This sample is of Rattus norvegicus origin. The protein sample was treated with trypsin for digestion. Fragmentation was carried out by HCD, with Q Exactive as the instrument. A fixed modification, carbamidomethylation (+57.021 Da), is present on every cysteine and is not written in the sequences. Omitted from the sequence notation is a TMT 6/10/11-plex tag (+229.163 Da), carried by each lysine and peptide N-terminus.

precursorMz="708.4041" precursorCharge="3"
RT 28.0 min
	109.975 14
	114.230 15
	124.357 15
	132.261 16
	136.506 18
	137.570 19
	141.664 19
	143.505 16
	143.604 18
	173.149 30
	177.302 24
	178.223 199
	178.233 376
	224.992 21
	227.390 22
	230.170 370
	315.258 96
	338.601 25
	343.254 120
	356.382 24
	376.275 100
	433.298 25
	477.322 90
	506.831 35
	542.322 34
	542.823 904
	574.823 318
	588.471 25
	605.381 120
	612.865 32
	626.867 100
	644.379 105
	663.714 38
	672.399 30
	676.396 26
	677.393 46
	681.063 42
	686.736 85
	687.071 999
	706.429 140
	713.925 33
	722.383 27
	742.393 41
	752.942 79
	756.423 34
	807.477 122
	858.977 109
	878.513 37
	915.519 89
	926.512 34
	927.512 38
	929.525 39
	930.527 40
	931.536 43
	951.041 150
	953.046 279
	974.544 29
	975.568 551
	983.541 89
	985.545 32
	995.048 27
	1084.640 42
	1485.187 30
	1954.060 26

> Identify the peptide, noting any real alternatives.
LM[Oxidation]EGKDPATTGATK (prob. 0.99)

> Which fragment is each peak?
230.170 -> whole tag, 315.258 -> a(1), 343.254 -> b(1), 376.275 -> y(1), 477.322 -> y(2), 574.823 -> b(6) 2+, 605.381 -> y(4), 687.071 -> p-CH4SO 3+, 706.429 -> y(5), 752.942 -> y(11) 2+, 807.477 -> y(6), 878.513 -> y(7), 975.568 -> y(8), 1084.640 -> b(6)-CH4SO

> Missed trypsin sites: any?
Missed cleavages: 1; C-terminal to K5.

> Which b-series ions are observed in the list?
b1 and b6.

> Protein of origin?
Tubulin polymerization-promoting protein family member 2 (Tppp2, A0ABK0LEE1), residues 165 to 178.

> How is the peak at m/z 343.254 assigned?
The identity of the m/z 343.254 peak is b(1): the first residue (L), charge 1+.